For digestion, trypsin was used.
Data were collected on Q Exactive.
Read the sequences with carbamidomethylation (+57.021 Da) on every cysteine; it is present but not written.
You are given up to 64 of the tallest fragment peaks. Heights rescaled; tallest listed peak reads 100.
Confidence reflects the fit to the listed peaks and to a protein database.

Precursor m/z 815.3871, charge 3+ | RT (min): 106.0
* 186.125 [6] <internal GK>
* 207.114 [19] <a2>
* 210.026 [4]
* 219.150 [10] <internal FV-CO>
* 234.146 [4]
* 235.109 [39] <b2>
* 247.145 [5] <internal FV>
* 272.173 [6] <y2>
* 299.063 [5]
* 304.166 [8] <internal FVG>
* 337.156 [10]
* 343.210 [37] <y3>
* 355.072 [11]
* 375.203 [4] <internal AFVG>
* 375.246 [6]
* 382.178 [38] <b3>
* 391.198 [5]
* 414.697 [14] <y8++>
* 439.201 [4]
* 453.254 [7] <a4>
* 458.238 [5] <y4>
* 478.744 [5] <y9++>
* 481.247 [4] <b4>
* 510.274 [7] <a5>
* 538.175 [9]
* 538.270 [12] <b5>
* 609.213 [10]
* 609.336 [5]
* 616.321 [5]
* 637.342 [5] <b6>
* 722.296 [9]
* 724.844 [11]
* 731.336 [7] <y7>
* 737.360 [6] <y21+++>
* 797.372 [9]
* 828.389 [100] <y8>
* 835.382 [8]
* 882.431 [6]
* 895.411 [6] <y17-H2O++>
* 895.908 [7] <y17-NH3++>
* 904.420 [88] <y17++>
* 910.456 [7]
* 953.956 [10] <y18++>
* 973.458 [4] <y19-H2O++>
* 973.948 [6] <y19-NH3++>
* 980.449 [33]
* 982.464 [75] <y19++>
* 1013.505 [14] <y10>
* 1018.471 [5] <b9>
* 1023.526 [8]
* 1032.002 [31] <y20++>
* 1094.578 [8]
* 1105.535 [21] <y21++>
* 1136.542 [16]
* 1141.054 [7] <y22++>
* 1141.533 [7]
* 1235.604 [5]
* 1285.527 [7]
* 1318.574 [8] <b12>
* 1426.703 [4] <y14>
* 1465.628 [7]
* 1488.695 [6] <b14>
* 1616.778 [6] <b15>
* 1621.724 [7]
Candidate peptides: {"YAFVGVPFDEGNIGKPGSEDAPR, carrying a sodium ion in place of a proton (+21.982 Da) at an undetermined site": "probable"}